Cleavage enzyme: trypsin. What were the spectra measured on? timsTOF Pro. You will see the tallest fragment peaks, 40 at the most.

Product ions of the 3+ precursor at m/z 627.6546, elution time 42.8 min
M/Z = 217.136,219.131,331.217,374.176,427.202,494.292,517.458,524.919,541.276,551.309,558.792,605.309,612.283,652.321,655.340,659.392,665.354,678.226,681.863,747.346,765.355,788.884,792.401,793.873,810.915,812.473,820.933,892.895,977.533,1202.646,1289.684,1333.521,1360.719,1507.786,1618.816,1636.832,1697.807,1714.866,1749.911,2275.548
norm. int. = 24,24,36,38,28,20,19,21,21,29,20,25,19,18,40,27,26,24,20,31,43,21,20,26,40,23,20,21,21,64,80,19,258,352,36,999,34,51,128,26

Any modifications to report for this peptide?
No, nothing to report.

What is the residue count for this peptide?
Peptide length = 16 residues.

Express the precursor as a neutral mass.
Take the m/z, subtract 1.00728, multiply what remains by 3, and you get 1879.942 Da.

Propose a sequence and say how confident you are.
MIEFASTDVINLTDRR
How sure: 99%

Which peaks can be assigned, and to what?
a2 217.136
y2 331.217
b3 374.176
y9²⁺ 551.309
y10 1202.646
y11 1289.684
y12 1360.719
y13 1507.786
y14-H2O 1618.816
y14 1636.832
y15 1749.911

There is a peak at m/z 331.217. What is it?
The m/z 331.217 peak is y2, meaning the last 2 residues (RR), charge 1+.